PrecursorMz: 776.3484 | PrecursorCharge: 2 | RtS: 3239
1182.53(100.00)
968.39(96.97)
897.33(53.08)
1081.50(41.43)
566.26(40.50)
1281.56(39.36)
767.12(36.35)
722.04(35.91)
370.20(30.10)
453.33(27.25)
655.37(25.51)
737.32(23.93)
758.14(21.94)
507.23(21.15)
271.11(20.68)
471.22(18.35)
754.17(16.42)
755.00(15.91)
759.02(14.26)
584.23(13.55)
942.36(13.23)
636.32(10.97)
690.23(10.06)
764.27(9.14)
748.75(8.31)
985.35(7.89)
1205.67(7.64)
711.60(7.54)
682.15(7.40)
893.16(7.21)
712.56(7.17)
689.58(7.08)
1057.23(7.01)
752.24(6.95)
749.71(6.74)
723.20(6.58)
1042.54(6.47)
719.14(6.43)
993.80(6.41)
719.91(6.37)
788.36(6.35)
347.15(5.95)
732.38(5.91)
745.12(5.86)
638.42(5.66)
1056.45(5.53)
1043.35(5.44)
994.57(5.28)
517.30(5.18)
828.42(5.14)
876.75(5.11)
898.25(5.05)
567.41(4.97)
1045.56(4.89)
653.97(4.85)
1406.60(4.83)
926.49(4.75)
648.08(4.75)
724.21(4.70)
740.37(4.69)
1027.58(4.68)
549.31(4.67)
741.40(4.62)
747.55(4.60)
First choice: (cam)-VNVTLAC(cam)TEC(cam)GDR (likely)
Observed mass: 1550.682 Da
Fragment ions: 347.15 [y3] | 507.23 [y4] | 636.32 [y5] | 737.32 [y6] | 897.33 [y7] | 968.39 [y8] | 1081.50 [y9] | 1182.53 [y10] | 1281.56 [y11] | 271.11 [b2] | 370.20 [b3] | 471.22 [b4] | 584.23 [b5] | 655.37 [b6] | 1045.56 [b9] | 1205.67 [b10] | 453.33 [b4-H2O] | 566.26 [b5-H2O] | 638.42 [b6-NH3] | 1027.58 [b9-H2O] | 767.12 [precursor-H2O^2] | 898.25 [y7+i]

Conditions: Organism(s): Staphylococcus aureus subsp. aureus str. Newman. Conditions of this sample: strain: Newman; material: cells; medium: chemically defined medium without methionine; treatment: methionine addition after methionine deprivation; dose: 10 mM methionine; time: 60 min after methionine addition; method: Orbitrap Elite, label-free. enzyme=trypsin. Precursors were fragmented using CID. The fragment scans are low resolution (about ±0.5 m/z).